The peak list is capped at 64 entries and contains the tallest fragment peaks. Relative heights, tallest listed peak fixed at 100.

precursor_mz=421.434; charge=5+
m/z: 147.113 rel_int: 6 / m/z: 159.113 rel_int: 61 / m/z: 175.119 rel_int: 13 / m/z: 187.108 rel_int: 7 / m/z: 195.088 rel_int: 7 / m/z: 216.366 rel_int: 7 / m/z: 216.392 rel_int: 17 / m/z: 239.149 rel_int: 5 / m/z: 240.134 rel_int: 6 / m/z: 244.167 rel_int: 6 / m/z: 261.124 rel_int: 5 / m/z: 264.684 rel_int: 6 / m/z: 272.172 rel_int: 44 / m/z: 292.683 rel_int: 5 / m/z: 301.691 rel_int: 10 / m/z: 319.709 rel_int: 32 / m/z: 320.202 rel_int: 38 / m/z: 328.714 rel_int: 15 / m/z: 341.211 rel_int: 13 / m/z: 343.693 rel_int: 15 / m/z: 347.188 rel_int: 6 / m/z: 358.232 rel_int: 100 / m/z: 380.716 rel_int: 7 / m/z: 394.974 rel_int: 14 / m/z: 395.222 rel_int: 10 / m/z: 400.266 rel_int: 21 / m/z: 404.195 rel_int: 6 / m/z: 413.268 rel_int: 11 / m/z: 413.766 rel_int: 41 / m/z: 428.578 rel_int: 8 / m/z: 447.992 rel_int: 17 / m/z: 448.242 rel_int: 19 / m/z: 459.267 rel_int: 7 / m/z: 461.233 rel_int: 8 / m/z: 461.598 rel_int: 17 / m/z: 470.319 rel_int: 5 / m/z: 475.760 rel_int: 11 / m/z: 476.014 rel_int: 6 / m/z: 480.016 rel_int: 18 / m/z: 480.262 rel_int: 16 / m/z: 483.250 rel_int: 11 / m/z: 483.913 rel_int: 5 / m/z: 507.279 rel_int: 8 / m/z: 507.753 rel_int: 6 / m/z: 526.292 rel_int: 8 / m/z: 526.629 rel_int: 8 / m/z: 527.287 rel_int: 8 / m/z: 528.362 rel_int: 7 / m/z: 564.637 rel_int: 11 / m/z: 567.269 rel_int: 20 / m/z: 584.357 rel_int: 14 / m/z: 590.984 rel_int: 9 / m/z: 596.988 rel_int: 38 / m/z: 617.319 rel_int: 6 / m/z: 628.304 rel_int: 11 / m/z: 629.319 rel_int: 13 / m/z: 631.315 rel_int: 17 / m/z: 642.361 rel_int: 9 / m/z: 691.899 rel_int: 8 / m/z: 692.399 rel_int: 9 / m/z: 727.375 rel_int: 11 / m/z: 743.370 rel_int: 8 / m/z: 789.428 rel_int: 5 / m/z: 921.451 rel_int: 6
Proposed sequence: SVKPDGHVSRTPADQKKPR (near certain)
Modifications: none; Elemental formula: C89H151N31O28; Calculated monoisotopic mass: 2102.1345 Da; Share of listed intensity explained: 38%; Backbone bonds with an ion: 11 of 18; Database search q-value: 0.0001; Protein match: E3 ubiquitin-protein ligase MYCBP2 (Mycbp2, Q7TPH6); Protein's organism: Mus musculus; Order taken from the database: S1-V2, G6-H7, S9-D14
Peak annotations:
- a_2, 159.113
- y_1, 175.119
- b_2, 187.108
- y_4^2, 264.684
- y_2, 272.172
- y_5-17^2, 320.202
- y_5^2, 328.714
- y_3, 400.266
- y_11^3, 428.578
- y_12^3, 461.598
- b_14^3, 483.250
- y_14^3, 526.292
- y_14^3 isotope, 526.629
- b_5, 527.287
- y_4, 528.362
- y_15^3, 564.637
- y_16^3, 596.988
- y_11^2, 642.361
- y_12^2, 691.899
- y_12^2 isotope, 692.399

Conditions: Sample: Mus musculus. Peptides were produced with trypsin as the protease. Instrument = Q Exactive HF-X; fragmentation = HCD.